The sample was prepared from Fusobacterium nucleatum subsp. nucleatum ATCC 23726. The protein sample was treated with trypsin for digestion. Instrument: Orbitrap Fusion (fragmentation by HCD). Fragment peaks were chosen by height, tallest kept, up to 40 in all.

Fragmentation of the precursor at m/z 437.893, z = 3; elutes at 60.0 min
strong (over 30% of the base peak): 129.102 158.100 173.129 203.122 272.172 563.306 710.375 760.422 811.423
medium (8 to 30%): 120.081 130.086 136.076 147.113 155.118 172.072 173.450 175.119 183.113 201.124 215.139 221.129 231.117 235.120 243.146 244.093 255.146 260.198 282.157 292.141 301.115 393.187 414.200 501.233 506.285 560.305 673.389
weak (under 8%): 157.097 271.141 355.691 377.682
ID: LEELLDEAHSR (0.45); alternatively KERADYSNSIK isolated at M+1 (0.05)
More than one peptide fits the precursor and some of the fragments.
Fragment annotation (top candidate):
ion	m/z
y1	175.12
a2	215.14
y7(2+)	414.20